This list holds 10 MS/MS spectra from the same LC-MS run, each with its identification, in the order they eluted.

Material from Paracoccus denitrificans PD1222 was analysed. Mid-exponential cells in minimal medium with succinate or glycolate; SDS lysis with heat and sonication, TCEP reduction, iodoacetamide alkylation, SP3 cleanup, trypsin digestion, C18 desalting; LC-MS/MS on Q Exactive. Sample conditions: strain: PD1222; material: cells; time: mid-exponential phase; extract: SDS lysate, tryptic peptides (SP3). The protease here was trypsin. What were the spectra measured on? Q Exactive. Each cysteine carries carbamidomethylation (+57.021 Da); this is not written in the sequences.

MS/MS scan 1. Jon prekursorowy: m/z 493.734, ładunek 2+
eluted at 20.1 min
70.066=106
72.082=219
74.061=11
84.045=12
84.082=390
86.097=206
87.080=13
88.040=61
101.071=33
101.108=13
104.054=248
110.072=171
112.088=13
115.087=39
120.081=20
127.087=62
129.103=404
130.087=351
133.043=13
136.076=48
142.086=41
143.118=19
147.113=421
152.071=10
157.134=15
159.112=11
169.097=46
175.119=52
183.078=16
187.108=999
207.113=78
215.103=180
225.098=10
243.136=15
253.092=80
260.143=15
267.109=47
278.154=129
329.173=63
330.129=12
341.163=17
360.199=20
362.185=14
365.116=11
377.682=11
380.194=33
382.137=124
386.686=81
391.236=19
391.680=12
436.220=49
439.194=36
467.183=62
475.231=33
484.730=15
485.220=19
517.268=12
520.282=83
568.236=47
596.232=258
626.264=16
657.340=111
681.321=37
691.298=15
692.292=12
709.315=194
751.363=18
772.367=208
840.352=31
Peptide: DVDHEIMK
Probability: 99%
Could also be: n/a
Molecular formula: C41H67N11O15S; Cleavages seen: 7 of 7; From protein: Probable GTP-binding protein EngB (engB, A1B0E6); Stretches of unproven order: none
What each peak is: 72.082: immonium V; 84.045: immonium E-H2O; 84.082: immonium K-NH3; 86.097: immonium L/I; 88.040: a(1); 101.108: immonium K; 104.054: immonium M; 110.072: immonium H; 129.103: y(1)-H2O; 130.087: y(1)-NH3; 147.113: y(1); 187.108: a(2); 215.103: b(2); 225.098: int. DH-CO; 243.136: int. EI; 253.092: int. DH; 260.143: y(2)-H2O; 267.109: int. HE; 278.154: y(2); 329.173: y(5)++; 330.129: b(3); 362.185: int. HEI-H2O; 377.682: y(6)-H2O++; 380.194: int. HEI; 382.137: int. DHE; 386.686: y(6)++; 391.236: y(3); 436.220: y(7)++; 484.730: prec-H2O++; 485.220: prec-NH3++; 520.282: y(4); 568.236: a(5); 596.232: b(5); 657.340: y(5); 681.321: a(6); 691.298: b(6)-H2O; 709.315: b(6); 772.367: y(6); 840.352: b(7)

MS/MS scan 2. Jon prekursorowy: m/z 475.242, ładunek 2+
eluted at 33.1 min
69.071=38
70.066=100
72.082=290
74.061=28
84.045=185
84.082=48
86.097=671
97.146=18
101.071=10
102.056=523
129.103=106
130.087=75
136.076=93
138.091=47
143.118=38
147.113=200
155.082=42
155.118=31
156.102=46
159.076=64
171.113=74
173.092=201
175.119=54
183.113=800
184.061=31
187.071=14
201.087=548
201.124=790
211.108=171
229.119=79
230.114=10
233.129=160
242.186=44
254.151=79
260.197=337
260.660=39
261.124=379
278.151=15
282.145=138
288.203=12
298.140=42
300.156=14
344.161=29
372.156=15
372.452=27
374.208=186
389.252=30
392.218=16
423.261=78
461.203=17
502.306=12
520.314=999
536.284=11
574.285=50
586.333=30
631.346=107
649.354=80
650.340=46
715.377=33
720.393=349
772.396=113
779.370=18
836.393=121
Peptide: IGENM(+15.99)TLR
Probability: 90%
Could also be: n/a
Molecular formula: C38H68N12O14S; Cleavages seen: 7 of 7; From protein: Elongation factor Ts (tsf, A1B8E8); Stretches of unproven order: none
What each peak is: 74.061: immonium T; 84.045: immonium E-H2O; 86.097: immonium L/I; 102.056: immonium E; 143.118: a(2); 171.113: b(2); 175.119: y(1); 282.145: b(3)-H2O; 288.203: y(2); 300.156: b(3); 389.252: y(3); 536.284: y(4); 586.333: y(5)-CH4SO; 715.377: y(6)-CH4SO; 772.396: y(7)-CH4SO; 779.370: y(6); 836.393: y(7)
Likely co-fragmented peptide: EVAEPYLK (2+, m/z 474.76): 147.113: y(1); 229.119: b(2); 260.197: y(2); 423.261: y(3); 520.314: y(4); 649.354: y(5); 720.393: y(6)

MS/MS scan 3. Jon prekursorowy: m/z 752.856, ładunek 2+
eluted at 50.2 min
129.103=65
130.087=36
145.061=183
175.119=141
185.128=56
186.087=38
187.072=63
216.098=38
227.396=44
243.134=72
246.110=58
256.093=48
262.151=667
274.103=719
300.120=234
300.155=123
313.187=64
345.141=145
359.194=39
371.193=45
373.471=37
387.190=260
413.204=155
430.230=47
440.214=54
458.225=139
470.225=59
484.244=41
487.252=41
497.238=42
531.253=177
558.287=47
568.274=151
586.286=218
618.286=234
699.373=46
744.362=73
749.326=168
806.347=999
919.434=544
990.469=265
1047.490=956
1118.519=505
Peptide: SGELAGAIGMSGPDSR
Probability: 99%
Could also be: n/a
Molecular formula: C60H101N19O24S; Cleavages seen: 12 of 15; From protein: Transcriptional regulator, IclR family (Pden_4604, A1BAX3); Stretches of unproven order: S1-G2, G12-D14
What each peak is: 145.061: b(2); 175.119: y(1); 185.128: int. LA; 187.072: int. GE; 243.134: int. EL; 246.110: a(3); 256.093: b(3)-H2O; 262.151: y(2); 274.103: b(3); 300.120: int. PDS; 300.155: int. GEL; 313.187: int. LAGA; 359.194: a(4); 371.193: int. GELA; 387.190: b(4); 430.230: a(5); 440.214: b(5)-H2O; 458.225: b(5); 497.238: b(6)-H2O; 531.253: y(5); 558.287: a(7); 568.274: b(7)-H2O; 586.286: b(7); 618.286: y(6); 699.373: b(8); 749.326: y(7); 806.347: y(8); 919.434: y(9); 990.469: y(10); 1047.490: y(11); 1118.519: y(12)

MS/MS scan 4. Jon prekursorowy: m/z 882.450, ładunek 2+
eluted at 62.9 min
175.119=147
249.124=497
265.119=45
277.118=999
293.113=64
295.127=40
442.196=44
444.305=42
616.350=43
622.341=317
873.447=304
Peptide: EYIDANLTVEGDLRR
Probability: 90%
Could also be: n/a
Molecular formula: C75H122N22O27; Cleavages seen: 5 of 14; From protein: Small ribosomal subunit protein uS13 (rpsM, A1B050); Stretches of unproven order: E1-Y2, I3-D4, A5-E10, G11-D12, L13-R14
What each peak is: 175.119: y(1); 265.119: a(2); 293.113: b(2); 444.305: y(3); 616.350: y(5); 622.341: y(11)++; 873.447: prec-H2O++

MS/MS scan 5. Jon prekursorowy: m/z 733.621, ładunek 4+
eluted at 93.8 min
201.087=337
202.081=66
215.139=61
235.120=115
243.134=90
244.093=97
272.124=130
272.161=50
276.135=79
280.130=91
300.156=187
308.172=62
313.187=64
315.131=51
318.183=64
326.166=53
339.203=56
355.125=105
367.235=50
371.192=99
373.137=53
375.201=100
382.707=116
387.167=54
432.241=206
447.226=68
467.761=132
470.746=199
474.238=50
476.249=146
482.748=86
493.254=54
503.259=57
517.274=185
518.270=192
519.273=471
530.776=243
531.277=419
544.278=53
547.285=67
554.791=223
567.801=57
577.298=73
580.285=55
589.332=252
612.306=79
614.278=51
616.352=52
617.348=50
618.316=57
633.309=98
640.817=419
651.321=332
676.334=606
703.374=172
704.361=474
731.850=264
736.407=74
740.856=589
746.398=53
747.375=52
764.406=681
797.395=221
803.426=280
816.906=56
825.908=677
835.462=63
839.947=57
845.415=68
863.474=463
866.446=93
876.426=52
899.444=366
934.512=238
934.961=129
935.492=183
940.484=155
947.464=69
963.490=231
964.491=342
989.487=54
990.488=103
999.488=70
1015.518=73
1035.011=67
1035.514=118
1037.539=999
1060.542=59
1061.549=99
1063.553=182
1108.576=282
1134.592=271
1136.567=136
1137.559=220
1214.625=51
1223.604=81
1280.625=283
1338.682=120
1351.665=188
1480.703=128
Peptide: GHLGQSALVAEAFGIEAGDAPHVDLTAER
Probability: 99%
Could also be: n/a
Molecular formula: C127H199N37O43; Cleavages seen: 23 of 28; From protein: Phosphoribosylformylglycinamidine synthase subunit PurL (purL, A1B943); Stretches of unproven order: G1-L3, G4-Q5, A27-R29
What each peak is: 201.087: int. AE; 215.139: int. LT; 235.120: int. PH; 243.134: int. IE; 244.093: int. AGD; 272.124: int. AEA; 272.161: int. SAL; 276.135: int. AFG; 300.156: int. VAE; 308.172: b(3); 315.131: int. AGDA; 318.183: int. FGI; 326.166: b(7)++; 371.192: int. VAEA; 373.137: int. EAGD; 375.201: y(3); 382.707: b(8)++; 432.241: b(9)++; 447.226: int. FGIE; 467.761: b(10)++; 470.746: y(8)++; 476.249: y(4); 493.254: b(5); 519.273: y(9)++; 554.791: y(10)++; 567.801: b(12)++; 580.285: b(6); 589.332: y(5); 612.306: y(11)++; 633.309: b(7)-H2O; 640.817: y(12)++; 651.321: b(7); 676.334: y(13)++; 704.361: y(6); 731.850: y(14)-H2O++; 736.407: a(8); 740.856: y(14)++; 746.398: b(8)-H2O; 747.375: b(8)-NH3; 764.406: b(8); 797.395: y(15)++; 803.426: y(7); 816.906: y(16)-H2O++; 825.908: y(16)++; 863.474: b(9); 899.444: y(17)++; 934.512: b(10); 934.961: y(18)++; 940.484: y(8); 999.488: y(19)++; 1035.011: y(20)++; 1035.514: y(20)++ isotope; 1037.539: y(9); 1063.553: b(11); 1108.576: y(10); 1134.592: b(12); 1223.604: y(11); 1280.625: y(12); 1338.682: b(14); 1351.665: y(13); 1480.703: y(14)
Likely co-fragmented peptide: SNFLLHYNFPPYSVGEVGR (3+, m/z 732.70): 202.081: b(2); 517.274: y(5); 703.374: y(7); 963.490: y(9); 989.487: b(8); 1060.542: y(10)

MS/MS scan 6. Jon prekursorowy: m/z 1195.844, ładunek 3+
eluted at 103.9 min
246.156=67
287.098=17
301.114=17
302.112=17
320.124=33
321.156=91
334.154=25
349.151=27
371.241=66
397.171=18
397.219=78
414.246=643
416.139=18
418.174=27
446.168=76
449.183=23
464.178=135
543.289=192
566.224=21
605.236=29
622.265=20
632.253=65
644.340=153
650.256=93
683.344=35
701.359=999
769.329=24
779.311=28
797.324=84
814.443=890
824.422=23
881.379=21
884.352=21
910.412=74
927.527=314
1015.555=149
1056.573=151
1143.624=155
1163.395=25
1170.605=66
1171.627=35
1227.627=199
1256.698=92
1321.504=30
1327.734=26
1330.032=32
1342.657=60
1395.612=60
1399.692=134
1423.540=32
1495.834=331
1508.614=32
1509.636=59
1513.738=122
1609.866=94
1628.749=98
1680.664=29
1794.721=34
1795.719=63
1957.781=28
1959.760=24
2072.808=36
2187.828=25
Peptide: SGGFDWFIMAHGSDGDNYDNGDGNEILGTEPAAR
Probability: 99%
Could also be: n/a
Molecular formula: C153H217N43O56S; Cleavages seen: 22 of 33; From protein: TonB-dependent receptor (Pden_2610, A1B5A3); Stretches of unproven order: S1-F4, M9-D14, G15-D16, P31-A32, A33-R34
What each peak is: 246.156: y(2); 287.098: int. GDN; 301.114: int. GNE; 302.112: int. DW; 320.124: int. GFD; 321.156: a(4); 334.154: int. WF; 349.151: b(4); 397.219: y(4)-NH3; 414.246: y(4); 416.139: int. DGNE; 446.168: b(5)-H2O; 449.183: int. FDW; 464.178: b(5); 543.289: y(5); 622.265: a(6); 632.253: b(6)-H2O; 644.340: y(6); 650.256: b(6); 683.344: y(7)-H2O; 701.359: y(7); 769.329: a(7); 779.311: b(7)-H2O; 797.324: b(7); 814.443: y(8); 910.412: b(8); 927.527: y(9); 1056.573: y(10); 1170.605: y(11); 1227.627: y(12); 1321.504: b(25)-NH3++; 1342.657: y(13); 1399.692: y(14); 1508.614: b(14); 1513.738: y(15); 1628.749: y(16); 1680.664: b(16); 1794.721: b(17); 1795.719: b(17) isotope; 1957.781: b(18); 2072.808: b(19)

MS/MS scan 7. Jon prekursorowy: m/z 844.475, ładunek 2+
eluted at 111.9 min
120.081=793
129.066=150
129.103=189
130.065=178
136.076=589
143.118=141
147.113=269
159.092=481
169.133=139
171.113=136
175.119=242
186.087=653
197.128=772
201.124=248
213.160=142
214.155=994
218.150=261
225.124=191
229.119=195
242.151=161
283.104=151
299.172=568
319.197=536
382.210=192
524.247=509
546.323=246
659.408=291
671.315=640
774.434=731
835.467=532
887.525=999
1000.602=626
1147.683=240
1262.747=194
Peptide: QLGQNFLLDLNLTAK
Probability: 99%
Could also be: n/a
Molecular formula: C76H126N20O23; Cleavages seen: 11 of 14; From protein: Ribosomal RNA small subunit methyltransferase A (rsmA, A1B0G4); Stretches of unproven order: Q1-L2, Q4-N5, N11-L12
What each peak is: 120.081: immonium F; 129.103: y(1)-H2O; 143.118: int. LG-CO; 147.113: y(1); 171.113: int. LG; 186.087: int. GQ; 201.124: y(2)-NH3; 214.155: a(2); 218.150: y(2); 225.124: b(2)-NH3; 229.119: int. LD; 242.151: b(2); 299.172: b(3); 319.197: y(3); 524.247: b(5)-NH3; 546.323: y(5); 659.408: y(6); 671.315: b(6)-NH3; 774.434: y(7); 835.467: prec-H2O++; 887.525: y(8); 1000.602: y(9); 1147.683: y(10)

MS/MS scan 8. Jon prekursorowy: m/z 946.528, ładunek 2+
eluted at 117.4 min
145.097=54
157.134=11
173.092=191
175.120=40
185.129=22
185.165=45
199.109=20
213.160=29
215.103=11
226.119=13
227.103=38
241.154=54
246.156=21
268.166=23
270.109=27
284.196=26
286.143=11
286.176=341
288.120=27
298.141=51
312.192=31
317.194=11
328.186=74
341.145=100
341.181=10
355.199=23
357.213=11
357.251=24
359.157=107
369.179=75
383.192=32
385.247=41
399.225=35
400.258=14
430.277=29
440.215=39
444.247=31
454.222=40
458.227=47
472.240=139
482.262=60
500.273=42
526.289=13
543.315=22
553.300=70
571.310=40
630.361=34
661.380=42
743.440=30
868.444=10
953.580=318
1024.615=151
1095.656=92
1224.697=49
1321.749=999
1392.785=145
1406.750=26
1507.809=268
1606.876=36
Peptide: TALVDAPEAAPILAELAAR
Probability: 99%
Could also be: n/a
Molecular formula: C84H142N22O27; Cleavages seen: 15 of 18; From protein: Hydroxyacylglutathione hydrolase (gloB, A1B8N5); Stretches of unproven order: T1-A2, P11-I12, A14-E15
What each peak is: 145.097: a(2); 157.134: int. AL-CO; 173.092: b(2); 175.120: y(1); 185.129: int. AL; 185.165: int. LV-CO; 199.109: int. PE-CO; 213.160: int. LV; 215.103: int. VD; 227.103: int. PE; 246.156: y(2); 268.166: b(3)-H2O; 284.196: int. ALV; 286.176: b(3); 298.141: int. APE; 317.194: y(3); 328.186: int. LVD; 357.251: a(4); 369.179: int. APEA; 383.192: int. VDAP; 385.247: b(4); 399.225: int. ALVD; 430.277: y(4); 482.262: b(5)-H2O; 500.273: b(5); 543.315: a(6); 553.300: b(6)-H2O; 571.310: b(6); 630.361: y(6); 661.380: y(13)++; 743.440: y(7); 868.444: b(9); 953.580: y(9); 1024.615: y(10); 1095.656: y(11); 1224.697: y(12); 1321.749: y(13); 1392.785: y(14); 1507.809: y(15); 1606.876: y(16)

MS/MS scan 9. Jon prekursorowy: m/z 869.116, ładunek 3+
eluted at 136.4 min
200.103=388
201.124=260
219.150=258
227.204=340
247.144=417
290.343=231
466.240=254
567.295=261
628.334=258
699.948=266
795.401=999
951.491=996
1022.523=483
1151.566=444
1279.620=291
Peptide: FVINPDVTVAQAAQEAGVEVTGYAR
Probability: 90%
Could also be: n/a
Molecular formula: C115H181N31O38; Cleavages seen: 8 of 24; From protein: Elongation factor Ts (tsf, A1B8E8); Stretches of unproven order: F1-V2, I3-A13, G17-V18, E19-V20, G22-R25
What each peak is: 200.103: int. AQ; 201.124: int. VT; 219.150: a(2); 247.144: b(2); 466.240: y(4); 567.295: y(5); 795.401: y(7); 951.491: y(9); 1022.523: y(10); 1151.566: y(11); 1279.620: y(12)

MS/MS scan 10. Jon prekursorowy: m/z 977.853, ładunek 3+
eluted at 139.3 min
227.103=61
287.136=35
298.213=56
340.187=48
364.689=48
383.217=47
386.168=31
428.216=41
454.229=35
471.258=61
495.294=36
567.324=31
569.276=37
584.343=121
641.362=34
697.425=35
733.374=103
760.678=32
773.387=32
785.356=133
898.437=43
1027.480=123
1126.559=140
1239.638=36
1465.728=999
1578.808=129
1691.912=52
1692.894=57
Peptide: AQLDATGIASQALLIPEIVELSEADAHR
Probability: 90%
Could also be: n/a
Molecular formula: C127H211N35O44; Cleavages seen: 11 of 27; From protein: DNA mismatch repair protein MutL (mutL, A1B5K3); Stretches of unproven order: A1-D4, A5-L13, P16-E17, S22-E23, A24-D25, A26-R28
What each peak is: 227.103: int. PE; 287.136: int. ASQ; 298.213: int. ALL; 340.187: int. IPE; 383.217: y(3); 428.216: b(4); 569.276: y(5); 733.374: y(13)++; 785.356: y(7); 898.437: y(8); 1027.480: y(9); 1126.559: y(10); 1239.638: y(11); 1465.728: y(13); 1578.808: y(14); 1691.912: y(15); 1692.894: b(17)